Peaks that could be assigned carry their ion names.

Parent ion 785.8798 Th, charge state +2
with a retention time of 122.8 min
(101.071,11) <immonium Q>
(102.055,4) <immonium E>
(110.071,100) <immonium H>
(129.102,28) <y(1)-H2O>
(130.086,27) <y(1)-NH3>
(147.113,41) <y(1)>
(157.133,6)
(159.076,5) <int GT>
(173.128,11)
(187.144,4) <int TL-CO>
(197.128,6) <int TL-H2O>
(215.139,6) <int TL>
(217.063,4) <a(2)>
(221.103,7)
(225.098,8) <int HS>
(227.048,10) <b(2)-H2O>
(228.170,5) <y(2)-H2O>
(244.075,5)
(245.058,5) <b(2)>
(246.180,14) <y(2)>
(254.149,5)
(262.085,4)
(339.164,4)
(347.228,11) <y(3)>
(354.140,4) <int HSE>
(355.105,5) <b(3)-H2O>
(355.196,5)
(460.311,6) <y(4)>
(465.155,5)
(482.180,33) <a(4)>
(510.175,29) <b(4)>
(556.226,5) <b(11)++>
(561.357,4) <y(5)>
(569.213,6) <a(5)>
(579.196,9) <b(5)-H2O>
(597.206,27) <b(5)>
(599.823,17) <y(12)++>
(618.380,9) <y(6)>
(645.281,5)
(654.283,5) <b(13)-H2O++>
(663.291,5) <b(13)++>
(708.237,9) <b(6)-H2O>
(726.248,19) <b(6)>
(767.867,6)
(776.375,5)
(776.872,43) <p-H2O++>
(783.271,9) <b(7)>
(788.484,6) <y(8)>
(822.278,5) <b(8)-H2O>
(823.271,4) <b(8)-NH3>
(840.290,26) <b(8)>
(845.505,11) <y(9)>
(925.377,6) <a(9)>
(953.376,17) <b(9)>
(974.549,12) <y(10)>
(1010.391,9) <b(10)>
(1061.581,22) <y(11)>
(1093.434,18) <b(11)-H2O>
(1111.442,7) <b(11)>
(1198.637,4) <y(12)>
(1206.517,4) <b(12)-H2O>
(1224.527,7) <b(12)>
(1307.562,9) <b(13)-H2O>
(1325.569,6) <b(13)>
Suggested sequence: C(pyrocam)TQHSEGGLGTLTVK
Match confidence: moderate, 75%
Neutral mass: 1569.745 Da

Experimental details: Organism of origin: Brugia malayi. Sample conditions: material: whole worms; time: adult male; treatment: PNGase F deglycosylation in 18O water; extract: total tryptic peptides (no enrichment). The protease used was trypsin. Mass spectrometer used: Q Exactive.